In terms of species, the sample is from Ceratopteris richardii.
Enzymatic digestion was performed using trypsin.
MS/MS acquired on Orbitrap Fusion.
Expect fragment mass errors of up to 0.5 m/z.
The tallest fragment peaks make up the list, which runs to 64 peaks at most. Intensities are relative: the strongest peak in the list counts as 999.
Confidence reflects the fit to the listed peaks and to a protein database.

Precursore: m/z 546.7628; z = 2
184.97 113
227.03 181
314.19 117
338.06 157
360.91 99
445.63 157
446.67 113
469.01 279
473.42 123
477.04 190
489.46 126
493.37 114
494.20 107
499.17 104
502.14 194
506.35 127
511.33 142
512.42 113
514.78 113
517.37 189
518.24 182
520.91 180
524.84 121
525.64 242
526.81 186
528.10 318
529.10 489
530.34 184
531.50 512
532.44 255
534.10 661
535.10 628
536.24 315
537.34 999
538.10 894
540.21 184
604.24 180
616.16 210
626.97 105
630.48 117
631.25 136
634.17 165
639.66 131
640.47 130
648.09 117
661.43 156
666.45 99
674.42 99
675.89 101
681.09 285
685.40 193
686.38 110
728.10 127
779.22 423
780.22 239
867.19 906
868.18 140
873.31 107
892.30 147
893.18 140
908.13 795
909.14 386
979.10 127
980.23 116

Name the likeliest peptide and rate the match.
IAEYFMYR, probability 99%

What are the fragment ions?
y2 338.06 | y3 469.01 | y4 616.16 | y5 779.22 | y6 908.13 | b2 184.97 | b4 477.04 | parent-H2O 2+ 537.34 | y5 13C 780.22 | y6 13C 909.14

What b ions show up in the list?
b2 and b4.

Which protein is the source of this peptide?
ATP synthase subunit alpha, chloroplastic (atpA, A0A097A024), residues 247 to 254 (other genes whose proteins hold it: 7).